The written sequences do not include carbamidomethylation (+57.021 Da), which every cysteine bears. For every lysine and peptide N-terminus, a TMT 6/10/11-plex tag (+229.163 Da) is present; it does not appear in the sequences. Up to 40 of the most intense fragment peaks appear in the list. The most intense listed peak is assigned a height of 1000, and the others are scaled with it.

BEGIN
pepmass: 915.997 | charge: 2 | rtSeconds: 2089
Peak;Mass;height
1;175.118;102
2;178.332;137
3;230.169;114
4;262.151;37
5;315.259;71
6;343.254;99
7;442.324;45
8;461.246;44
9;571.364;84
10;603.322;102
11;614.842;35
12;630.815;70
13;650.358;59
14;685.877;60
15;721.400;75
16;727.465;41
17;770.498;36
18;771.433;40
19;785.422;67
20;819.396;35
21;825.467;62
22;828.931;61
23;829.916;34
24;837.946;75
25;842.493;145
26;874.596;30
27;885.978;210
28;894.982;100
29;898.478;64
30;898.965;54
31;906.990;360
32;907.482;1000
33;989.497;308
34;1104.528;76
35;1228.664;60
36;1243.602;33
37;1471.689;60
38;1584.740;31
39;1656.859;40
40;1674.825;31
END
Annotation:
| m/z | ion |
|---|---|
| 907.48 | prec-NH3^2+ |
| 906.99 | prec-H2O^2+ |
| 989.50 | y10 |
| 842.49 | b5 |
| 230.17 | whole tag |
| 603.32 | y6 |
| 175.12 | y1 |
| 343.25 | b1 |
| 571.36 | b3 |
| 1104.53 | y11 |
| 721.40 | b12^2+ |
| 315.26 | a1 |
| 630.82 | y12^2+ |
| 785.42 | b13^2+ |
| 825.47 | b5-NH3 |
| 828.93 | b14^2+ |
| 685.88 | b11^2+ |
| 1228.66 | b9 |
| 1471.69 | y14-NH3 |
| 650.36 | b10^2+ |
| 442.32 | b2 |
| 461.25 | y4 |
| 727.47 | b4 |
| 1656.86 | b14 |
| 262.15 | y2 |
| 614.84 | b9^2+ |
| 819.40 | y8 |
| 1243.60 | y12-NH3 |
Match: IVERDGLSEAAAQSR - secure, 99%
Chemical formula: C73[13C]4H132N23[15N]O27
Theoretical neutral mass: 1829.9798 Da
Bond coverage: 12 of 14
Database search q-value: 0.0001
From protein: Bifunctional coenzyme A synthase (COASY, Q13057)
Residues: 500-514
Taxon: Homo sapiens
Measured neutral mass: 1829.979 Da
Residues the ladder does not order: G6-L7, S8-E9

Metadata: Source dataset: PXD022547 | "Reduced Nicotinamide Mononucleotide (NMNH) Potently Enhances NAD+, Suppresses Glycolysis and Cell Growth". The material is from Homo sapiens. The sample: material: cultured cells. The peptides result from digestion with trypsin. Fragmentation: HCD; instrument: Orbitrap Fusion Lumos.